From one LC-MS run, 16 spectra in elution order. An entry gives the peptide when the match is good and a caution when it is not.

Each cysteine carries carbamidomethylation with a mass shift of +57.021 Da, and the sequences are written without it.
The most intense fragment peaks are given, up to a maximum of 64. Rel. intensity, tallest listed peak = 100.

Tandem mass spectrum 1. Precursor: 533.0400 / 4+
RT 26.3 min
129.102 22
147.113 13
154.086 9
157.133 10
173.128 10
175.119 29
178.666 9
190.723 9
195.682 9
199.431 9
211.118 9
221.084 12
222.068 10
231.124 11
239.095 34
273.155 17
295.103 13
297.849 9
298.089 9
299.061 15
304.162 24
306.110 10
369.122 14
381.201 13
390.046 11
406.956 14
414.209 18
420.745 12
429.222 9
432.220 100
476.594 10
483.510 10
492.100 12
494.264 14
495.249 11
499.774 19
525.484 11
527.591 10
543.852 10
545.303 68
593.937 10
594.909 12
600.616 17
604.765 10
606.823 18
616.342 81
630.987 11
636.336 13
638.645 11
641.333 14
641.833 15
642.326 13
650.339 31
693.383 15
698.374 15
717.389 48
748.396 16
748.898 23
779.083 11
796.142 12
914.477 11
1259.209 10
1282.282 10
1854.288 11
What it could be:
1. KHYKEALQVDSLTAIQER (confidence 0.99)
Protein's organism: Escherichia coli
Peaks accounted for:
y1: 175.119
y2: 304.162
y3: 432.220
y4: 545.303
y4^2+: 273.155
y5: 616.342
y6: 717.389
b3: 429.222
b8^2+: 499.774
b10^2+: 606.823
b11^2+: 650.339
y3-H2O: 414.209
b11-H2O^2+: 641.333
b12-NH3^2+: 698.374
b13-H2O^2+: 748.396
b11-H2O^2+ iso1: 641.833
b13-H2O^2+ iso1: 748.898

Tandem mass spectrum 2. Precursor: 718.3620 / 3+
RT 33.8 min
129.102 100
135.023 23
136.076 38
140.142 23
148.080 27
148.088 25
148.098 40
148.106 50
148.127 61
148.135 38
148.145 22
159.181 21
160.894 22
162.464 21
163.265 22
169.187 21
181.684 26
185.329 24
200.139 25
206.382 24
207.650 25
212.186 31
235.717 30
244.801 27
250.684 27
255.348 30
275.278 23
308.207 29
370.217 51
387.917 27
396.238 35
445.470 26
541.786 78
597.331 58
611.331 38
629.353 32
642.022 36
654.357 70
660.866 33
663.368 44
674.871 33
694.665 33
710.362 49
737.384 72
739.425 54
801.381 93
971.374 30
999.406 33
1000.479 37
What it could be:
1. KHNLFVVEDAAQGVM[+15.9949]STYK (confidence 0.60)
2. something else (confidence 0.40)
Peaks accounted for:
y7: 801.381
y9: 1000.479
b6: 739.425
b6^2+: 370.217
b9^2+: 541.786
y1-H2O: 129.102
y7-CH4SO: 737.384
immonium Y: 136.076

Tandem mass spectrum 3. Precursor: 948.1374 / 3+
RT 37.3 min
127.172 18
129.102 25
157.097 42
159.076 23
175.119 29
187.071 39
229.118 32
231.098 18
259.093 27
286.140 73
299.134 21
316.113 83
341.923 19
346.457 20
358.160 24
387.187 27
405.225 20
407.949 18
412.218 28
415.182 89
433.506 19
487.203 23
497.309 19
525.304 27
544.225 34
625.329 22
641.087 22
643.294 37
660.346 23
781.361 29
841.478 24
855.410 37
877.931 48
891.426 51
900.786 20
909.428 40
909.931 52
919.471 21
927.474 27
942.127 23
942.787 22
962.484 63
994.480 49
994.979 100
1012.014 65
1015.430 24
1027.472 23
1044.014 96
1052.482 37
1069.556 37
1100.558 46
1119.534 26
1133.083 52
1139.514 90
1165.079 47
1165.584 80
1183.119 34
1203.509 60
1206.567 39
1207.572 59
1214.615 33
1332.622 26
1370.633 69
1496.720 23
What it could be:
1. VGEEVEIVGIKETQKSTCTGVEM[+15.9949]FR (confidence 0.99)
Protein's organism: Escherichia coli
Peaks accounted for:
y1: 175.119
y7: 855.410
y8: 1015.430
y10: 1203.509
y15^2+: 909.428
y17^2+: 994.480
y18^2+: 1044.014
y19^2+: 1100.558
y20^2+: 1165.079
y21^2+: 1214.615
b2: 157.097
b3: 286.140
b4: 415.182
b6: 643.294
y3-CH4SO: 405.225
y9-CH4SO: 1052.482
y10-CH4SO: 1139.514
y13-CH4SO: 1496.720
y17-CH4SO^2+: 962.484
y18-CH4SO^2+: 1012.014
y20-CH4SO^2+: 1133.083
a2: 129.102
a4: 387.187
p-H2O^3+: 942.127
int GEE: 316.113
int EEV: 358.160
int EEVE: 487.203
y15^2+ iso1: 909.931
y17^2+ iso1: 994.979
y20^2+ iso1: 1165.584

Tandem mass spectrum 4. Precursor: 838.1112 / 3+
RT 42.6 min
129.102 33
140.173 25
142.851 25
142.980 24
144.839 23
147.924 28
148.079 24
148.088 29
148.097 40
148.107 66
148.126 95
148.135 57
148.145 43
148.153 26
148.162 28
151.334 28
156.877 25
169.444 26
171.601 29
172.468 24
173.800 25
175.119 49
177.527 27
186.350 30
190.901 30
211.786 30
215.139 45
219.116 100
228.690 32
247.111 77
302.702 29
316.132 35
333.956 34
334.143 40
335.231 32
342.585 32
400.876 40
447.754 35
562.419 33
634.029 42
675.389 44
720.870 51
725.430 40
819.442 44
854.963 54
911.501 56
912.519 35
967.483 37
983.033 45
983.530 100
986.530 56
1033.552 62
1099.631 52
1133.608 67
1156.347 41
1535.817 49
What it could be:
1. M[+15.9949]VSLTGSIATGEHIISHTASSIKR (confidence 0.90)
Protein's organism: Escherichia coli
Peaks accounted for:
y1: 175.119
y9: 986.530
y10: 1099.631
y12^2+: 675.389
y14: 1535.817
y19^2+: 983.033
y20^2+: 1033.552
y22^2+: 1133.608
b2: 247.111
b3: 334.143
b3-H2O: 316.132
a2: 219.116
y19^2+ iso1: 983.530

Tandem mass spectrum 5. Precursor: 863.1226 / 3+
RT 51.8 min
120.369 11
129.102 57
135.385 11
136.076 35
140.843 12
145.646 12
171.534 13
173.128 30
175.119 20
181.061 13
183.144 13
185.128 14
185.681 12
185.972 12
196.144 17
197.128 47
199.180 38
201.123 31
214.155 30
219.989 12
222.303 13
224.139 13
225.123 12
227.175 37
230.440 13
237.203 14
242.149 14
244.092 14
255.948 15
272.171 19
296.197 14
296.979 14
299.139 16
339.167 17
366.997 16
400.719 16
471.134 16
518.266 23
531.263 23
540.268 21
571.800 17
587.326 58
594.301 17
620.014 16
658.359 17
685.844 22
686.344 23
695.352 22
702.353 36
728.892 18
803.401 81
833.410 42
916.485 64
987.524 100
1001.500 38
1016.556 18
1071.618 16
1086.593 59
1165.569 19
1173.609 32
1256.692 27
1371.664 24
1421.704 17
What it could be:
1. QLDQTTQRFNVGLVAITDVQNAR (confidence 0.90)
Protein's organism: Escherichia coli
Peaks accounted for:
y1: 175.119
y5: 587.326
y6: 702.353
y7: 803.401
y8: 916.485
y9: 987.524
y10: 1086.593
y12: 1256.692
y21^2+: 1173.609
b2: 242.149
b2-H2O: 224.139
b2-NH3: 225.123
b3-H2O: 339.167
b12-NH3: 1371.664
b12-H2O^2+: 685.844
b12-NH3^2+: 686.344
a2: 214.155
int AI: 185.128
int DQ: 244.092

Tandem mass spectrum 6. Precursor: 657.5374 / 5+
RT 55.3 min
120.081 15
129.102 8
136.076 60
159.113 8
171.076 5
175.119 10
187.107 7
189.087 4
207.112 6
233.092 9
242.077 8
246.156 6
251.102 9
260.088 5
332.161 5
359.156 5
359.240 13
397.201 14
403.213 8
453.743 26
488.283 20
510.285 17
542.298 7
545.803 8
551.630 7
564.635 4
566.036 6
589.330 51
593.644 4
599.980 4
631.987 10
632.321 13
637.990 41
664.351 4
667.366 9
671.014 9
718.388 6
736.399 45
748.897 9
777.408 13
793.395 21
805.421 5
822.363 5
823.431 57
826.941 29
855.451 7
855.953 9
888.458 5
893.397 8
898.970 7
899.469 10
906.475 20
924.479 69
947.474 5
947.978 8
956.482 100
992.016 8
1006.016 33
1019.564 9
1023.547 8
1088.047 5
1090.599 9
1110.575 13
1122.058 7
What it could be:
1. HVREAAEILAKDYGVGSDVYSVTSFTELAR (confidence 0.99)
Protein's organism: Escherichia coli
Peaks accounted for:
y1: 175.119
y2: 246.156
y3: 359.240
y4: 488.283
y5: 589.330
y6: 736.399
y7: 823.431
y8: 924.479
y9: 1023.547
y10: 1110.575
b6: 664.351
b7: 793.395
b7^2+: 397.201
b8: 906.475
b8^2+: 453.743
b9: 1019.564
b9^2+: 510.285
b10: 1090.599
b10^2+: 545.803
b12^2+: 667.366
b13^2+: 748.897
b14^2+: 777.408
b15^2+: 826.941
b15^3+: 551.630
b16^2+: 855.451
b17^2+: 898.970
b18^2+: 956.482
b18^3+: 637.990
b19^2+: 1006.016
b19^3+: 671.014
y6-H2O: 718.388
y7-H2O: 805.421
y7-H2O^2+: 403.213
b18-H2O^2+: 947.474
b21-H2O^2+: 1122.058
int SV-CO: 159.113
int TS-H2O: 171.076
int SV: 187.107
int TS: 189.087
int YS-H2O: 233.092
int GSD-H2O: 242.077
int YS: 251.102
int GSD: 260.088
int VGSD: 359.156
immonium F: 120.081
immonium Y: 136.076
b16^2+ iso1: 855.953
b17^2+ iso1: 899.469
b18-H2O^2+ iso1: 947.978

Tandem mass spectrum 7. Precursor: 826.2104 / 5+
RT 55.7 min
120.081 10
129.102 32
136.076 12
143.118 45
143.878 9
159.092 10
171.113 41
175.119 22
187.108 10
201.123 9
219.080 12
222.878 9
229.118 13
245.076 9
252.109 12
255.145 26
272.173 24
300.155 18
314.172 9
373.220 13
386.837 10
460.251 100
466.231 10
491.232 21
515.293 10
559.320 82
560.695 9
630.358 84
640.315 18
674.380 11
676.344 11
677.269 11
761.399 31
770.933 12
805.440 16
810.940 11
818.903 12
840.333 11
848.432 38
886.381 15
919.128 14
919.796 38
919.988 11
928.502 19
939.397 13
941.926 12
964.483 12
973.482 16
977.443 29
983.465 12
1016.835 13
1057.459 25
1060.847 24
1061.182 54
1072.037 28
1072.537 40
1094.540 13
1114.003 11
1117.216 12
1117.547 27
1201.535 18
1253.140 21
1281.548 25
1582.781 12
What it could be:
1. AVVEALKRYPEVNASIDGDDVVYHNYFDVSMAVSTPR (confidence 0.90)
Protein's organism: Escherichia coli
Peaks accounted for:
y1: 175.119
y2: 272.173
y3: 373.220
y4: 460.251
y5: 559.320
y6: 630.358
y7: 761.399
y8: 848.432
b2: 171.113
b14^2+: 770.933
b17^2+: 928.502
b20^2+: 1072.037
b25^3+: 919.128
b26^3+: 973.482
b28^3+: 1060.847
y2-NH3: 255.145
b15-H2O^2+: 805.440
b17-NH3^2+: 919.988
a2: 143.118
int VS: 187.108
int SI: 201.123
int SM: 219.080
int VE: 229.118
int HN: 252.109
int VEA: 300.155
int EAL: 314.172
immonium F: 120.081
immonium Y: 136.076
b28^3+ iso1: 1061.182
b20^2+ iso1: 1072.537

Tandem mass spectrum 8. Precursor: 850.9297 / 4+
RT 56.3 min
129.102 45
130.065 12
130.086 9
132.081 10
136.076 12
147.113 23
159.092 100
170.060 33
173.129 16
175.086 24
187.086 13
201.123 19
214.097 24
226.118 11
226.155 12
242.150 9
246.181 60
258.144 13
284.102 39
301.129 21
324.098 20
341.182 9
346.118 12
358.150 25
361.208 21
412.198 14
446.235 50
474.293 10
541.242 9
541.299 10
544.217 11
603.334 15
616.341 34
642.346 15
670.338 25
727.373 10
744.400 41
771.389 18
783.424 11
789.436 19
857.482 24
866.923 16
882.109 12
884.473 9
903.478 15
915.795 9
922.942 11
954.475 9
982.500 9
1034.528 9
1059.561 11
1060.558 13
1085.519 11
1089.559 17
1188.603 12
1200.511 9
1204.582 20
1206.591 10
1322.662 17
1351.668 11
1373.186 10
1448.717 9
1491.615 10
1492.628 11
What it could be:
1. WNGVTVTPKDTVEIQGEVDKDWNSVEIDVK (confidence 0.90)
Protein's organism: Escherichia coli
Peaks accounted for:
y1: 147.113
y2: 246.181
y3: 361.208
y4: 474.293
y5: 603.334
y7: 789.436
y8: 903.478
y9: 1089.559
y10: 1204.582
y15^2+: 866.923
b2: 301.129
b3: 358.150
b21^3+: 771.389
y1-H2O: 129.102
y1-NH3: 130.086
b2-NH3: 284.102
b5-NH3: 541.242
int GVT: 258.144
int PKD: 341.182
int PKDTV: 541.299
int PKDTVE: 670.338
immonium W: 159.092

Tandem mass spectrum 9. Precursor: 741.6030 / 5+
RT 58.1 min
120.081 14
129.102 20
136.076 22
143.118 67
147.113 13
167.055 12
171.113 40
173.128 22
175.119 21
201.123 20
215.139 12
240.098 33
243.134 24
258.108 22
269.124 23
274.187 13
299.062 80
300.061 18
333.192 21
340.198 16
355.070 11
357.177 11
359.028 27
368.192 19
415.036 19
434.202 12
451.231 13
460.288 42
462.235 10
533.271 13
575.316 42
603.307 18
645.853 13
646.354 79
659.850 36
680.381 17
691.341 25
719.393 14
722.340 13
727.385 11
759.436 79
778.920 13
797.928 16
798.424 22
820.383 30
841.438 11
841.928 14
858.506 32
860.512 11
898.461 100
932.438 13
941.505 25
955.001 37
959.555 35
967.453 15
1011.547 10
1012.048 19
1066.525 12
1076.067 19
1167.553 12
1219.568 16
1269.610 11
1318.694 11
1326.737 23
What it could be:
1. IVKQHGHEEFIYLSGGILEVQPGNVTVLADTAIR (confidence 0.90)
Protein's organism: Escherichia coli
Peaks accounted for:
y1: 175.119
y4: 460.288
y5: 575.316
y6: 646.354
y7: 759.436
y8: 858.506
y9: 959.555
y13: 1326.737
b10^2+: 603.307
b11: 1318.694
b11^2+: 659.850
b13^2+: 797.928
b14^2+: 841.438
b16^2+: 898.461
b17^2+: 955.001
b18^2+: 1011.547
b19^2+: 1076.067
y14-NH3^2+: 719.393
int LS-CO: 173.128
int LS: 201.123
int LE-CO: 215.139
int LE: 243.134
int PGN: 269.124
int EVQ: 357.177
int PGNV: 368.192
immonium F: 120.081
immonium Y: 136.076
b13^2+ iso1: 798.424
b18^2+ iso1: 1012.048
Likely co-fragmented peptide: AVEQVSTEMFRKEYAEVFEGTAEWK (4+), giving y1 147.113, b2 171.113, y2 333.192, y3 462.235, y4 533.271, y6 691.341, y7 820.383, y8 967.453, y9 1066.525

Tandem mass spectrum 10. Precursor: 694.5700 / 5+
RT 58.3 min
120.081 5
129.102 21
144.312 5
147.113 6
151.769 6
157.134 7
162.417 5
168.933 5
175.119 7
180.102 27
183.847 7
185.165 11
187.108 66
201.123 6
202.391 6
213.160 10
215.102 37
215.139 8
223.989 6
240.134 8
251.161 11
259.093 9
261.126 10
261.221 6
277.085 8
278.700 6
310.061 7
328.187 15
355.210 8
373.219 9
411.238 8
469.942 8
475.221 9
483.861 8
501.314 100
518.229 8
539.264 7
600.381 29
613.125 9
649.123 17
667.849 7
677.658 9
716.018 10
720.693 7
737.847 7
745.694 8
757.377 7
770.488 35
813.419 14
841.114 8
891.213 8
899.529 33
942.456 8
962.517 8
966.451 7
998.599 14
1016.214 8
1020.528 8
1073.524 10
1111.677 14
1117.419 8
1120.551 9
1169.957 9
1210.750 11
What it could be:
1. DVLM[+15.9949]EEIVANYHANTKDAEVVLVEGLVPTRK (confidence 0.90)
Protein's organism: Escherichia coli
Peaks accounted for:
y1: 147.113
y4: 501.314
y4^2+: 251.161
y5: 600.381
y7: 770.488
y8: 899.529
y9: 998.599
y10: 1111.677
y11: 1210.750
b2: 215.102
b3: 328.187
b4: 475.221
b18^3+: 677.658
y1-H2O: 129.102
a2: 187.108
int VL-CO: 185.165
int VL: 213.160
int EE: 259.093
int LM[+15.9949]: 261.126
int M[+15.9949]E: 277.085
int PTR: 355.210

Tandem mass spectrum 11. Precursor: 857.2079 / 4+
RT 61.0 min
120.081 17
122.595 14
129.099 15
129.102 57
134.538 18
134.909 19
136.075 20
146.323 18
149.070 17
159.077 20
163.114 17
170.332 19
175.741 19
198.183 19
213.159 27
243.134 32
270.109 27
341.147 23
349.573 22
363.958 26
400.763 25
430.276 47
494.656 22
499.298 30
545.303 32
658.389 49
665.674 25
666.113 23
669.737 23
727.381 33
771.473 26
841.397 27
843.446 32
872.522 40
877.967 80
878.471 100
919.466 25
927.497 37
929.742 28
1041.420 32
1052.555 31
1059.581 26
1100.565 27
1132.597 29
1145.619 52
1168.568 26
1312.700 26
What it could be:
1. PKIVILPHQDLCPDGAVLEANSGETILDAALR (confidence 0.90)
Protein's organism: Escherichia coli
Peaks accounted for:
y4: 430.276
y5: 545.303
y6: 658.389
y7: 771.473
y8: 872.522
y11: 1145.619
b16^2+: 877.967
b17^2+: 927.497
y13-H2O: 1312.700
b21-NH3^2+: 1132.597
int PDG: 270.109
int PDGA: 341.147
b16^2+ iso1: 878.471

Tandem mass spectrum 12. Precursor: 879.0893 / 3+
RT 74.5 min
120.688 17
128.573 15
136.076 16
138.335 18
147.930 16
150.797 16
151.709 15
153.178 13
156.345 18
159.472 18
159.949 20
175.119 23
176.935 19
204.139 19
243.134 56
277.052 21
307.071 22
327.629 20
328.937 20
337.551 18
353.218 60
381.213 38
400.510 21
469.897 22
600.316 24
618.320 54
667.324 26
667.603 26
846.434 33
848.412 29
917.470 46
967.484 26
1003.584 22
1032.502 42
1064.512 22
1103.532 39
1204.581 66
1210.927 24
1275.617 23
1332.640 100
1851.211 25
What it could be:
1. [-17.0265]-QGVLEEFGVTM[+15.9949]IGATADAIDKAEDR (confidence 0.90)
Protein's organism: Escherichia coli
Peaks accounted for:
y1: 175.119
y5: 618.320
y7: 846.434
y8: 917.470
y9: 1032.502
y10: 1103.532
y11: 1204.581
y12: 1275.617
y13: 1332.640
b4: 381.213
y5-H2O: 600.316
b21-H2O^2+: 1064.512
a4: 353.218
int LE: 243.134

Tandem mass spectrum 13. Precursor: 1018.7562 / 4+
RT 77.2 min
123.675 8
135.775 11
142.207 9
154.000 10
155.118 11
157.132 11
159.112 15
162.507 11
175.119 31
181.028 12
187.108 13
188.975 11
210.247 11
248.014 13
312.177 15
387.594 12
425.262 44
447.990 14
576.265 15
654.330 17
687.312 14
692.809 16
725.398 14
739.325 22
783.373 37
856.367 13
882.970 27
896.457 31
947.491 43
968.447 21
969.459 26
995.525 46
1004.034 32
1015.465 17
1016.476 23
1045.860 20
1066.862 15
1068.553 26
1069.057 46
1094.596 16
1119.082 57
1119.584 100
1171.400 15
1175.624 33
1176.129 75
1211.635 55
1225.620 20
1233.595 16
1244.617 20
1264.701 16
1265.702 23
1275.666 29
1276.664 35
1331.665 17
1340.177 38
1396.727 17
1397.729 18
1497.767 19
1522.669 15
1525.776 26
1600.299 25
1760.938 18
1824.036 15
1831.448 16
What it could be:
1. SVNSM[+15.9949]GLGIM[+15.9949]GGGSLEEALTELETGRADAVVVLENDLHR (confidence 0.99)
Protein's organism: Escherichia coli
Peaks accounted for:
y1: 175.119
y2: 312.177
y3: 425.262
y5: 654.330
y6: 783.373
y7: 896.457
y8: 995.525
y9: 1094.596
y11: 1264.701
y16^2+: 882.970
y17^2+: 947.491
y18^2+: 1004.034
y19^2+: 1068.553
y20^2+: 1119.082
y21^2+: 1175.624
y23^2+: 1275.666
y24^2+: 1340.177
y25^2+: 1396.727
y29^2+: 1525.776
b2: 187.108
y24-NH3^2+: 1331.665
b7-H2O: 687.312
a2: 159.112
y19^2+ iso1: 1069.057
y20^2+ iso1: 1119.584
y21^2+ iso1: 1176.129
y11 iso1: 1265.702

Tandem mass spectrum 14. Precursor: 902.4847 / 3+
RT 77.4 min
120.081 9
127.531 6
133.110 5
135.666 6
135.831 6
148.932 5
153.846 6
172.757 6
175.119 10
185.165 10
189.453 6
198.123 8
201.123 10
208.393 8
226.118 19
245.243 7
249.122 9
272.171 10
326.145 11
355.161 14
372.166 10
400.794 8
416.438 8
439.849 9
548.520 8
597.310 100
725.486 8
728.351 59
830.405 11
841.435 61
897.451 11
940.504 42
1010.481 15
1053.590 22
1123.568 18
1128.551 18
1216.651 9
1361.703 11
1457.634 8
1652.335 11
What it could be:
1. GNKGAALTTFISLAGSYLVLMPNNPR (confidence 0.90)
Protein's organism: Escherichia coli
Peaks accounted for:
y1: 175.119
y2: 272.171
y5: 597.310
y6: 728.351
y7: 841.435
y8: 940.504
y9: 1053.590
y10: 1216.651
int IS: 201.123
int TF: 249.122
int PNN: 326.145
immonium F: 120.081

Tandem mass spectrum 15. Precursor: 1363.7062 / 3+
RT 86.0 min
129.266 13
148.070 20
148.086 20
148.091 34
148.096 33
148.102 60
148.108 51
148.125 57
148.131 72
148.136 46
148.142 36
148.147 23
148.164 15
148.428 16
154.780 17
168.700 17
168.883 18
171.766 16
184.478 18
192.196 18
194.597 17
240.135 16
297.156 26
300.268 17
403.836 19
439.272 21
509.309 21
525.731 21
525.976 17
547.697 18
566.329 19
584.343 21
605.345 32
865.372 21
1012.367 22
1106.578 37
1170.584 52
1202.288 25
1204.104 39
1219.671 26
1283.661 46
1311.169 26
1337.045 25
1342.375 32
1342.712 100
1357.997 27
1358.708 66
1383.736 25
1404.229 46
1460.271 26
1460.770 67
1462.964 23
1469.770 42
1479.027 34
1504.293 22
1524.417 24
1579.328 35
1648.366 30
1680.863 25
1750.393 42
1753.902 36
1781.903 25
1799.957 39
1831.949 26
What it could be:
1. LGASVVGFSDSANTSLGKKGETLADTISVISTYVDAIVM[+15.9949]R (confidence 0.60)
2. something else (confidence 0.40)
Peaks accounted for:
y5: 605.345
y10: 1170.584
y11: 1283.661
y13: 1469.770
y34^2+: 1781.903
b7: 584.343
b30^2+: 1460.271
y11-CH4SO: 1219.671
y26-NH3^2+: 1383.736
b6-H2O: 509.309
b7-H2O: 566.329
p-CH4SO^3+: 1342.375
p-CH4SO^3+ iso1: 1342.712
b30^2+ iso1: 1460.770

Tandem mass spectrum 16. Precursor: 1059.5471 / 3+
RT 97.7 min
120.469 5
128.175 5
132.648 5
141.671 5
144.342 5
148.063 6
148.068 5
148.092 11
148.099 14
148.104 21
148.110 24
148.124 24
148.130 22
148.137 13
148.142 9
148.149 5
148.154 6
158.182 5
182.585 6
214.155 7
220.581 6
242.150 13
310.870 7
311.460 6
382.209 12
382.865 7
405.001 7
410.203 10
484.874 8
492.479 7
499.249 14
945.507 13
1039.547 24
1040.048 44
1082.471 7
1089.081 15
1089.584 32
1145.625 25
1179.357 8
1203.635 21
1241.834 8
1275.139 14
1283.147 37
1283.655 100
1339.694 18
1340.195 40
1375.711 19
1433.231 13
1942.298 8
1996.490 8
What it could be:
1. AGLADAICDLVSTGATLEANGLREVEVIYR (confidence 0.60)
2. something else (confidence 0.40)
Peaks accounted for:
y17^2+: 945.507
y19^2+: 1039.547
y20^2+: 1089.081
y21^2+: 1145.625
y23^2+: 1283.147
y24^2+: 1339.694
b3: 242.150
b6: 499.249
b5-H2O: 410.203
a3: 214.155
y19^2+ iso1: 1040.048
y20^2+ iso1: 1089.584
y23^2+ iso1: 1283.655
y24^2+ iso1: 1340.195

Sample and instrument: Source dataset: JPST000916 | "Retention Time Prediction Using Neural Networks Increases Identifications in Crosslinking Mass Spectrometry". Taxonomy: Escherichia coli. Protease for the digest: trypsin. The data come from Q Exactive.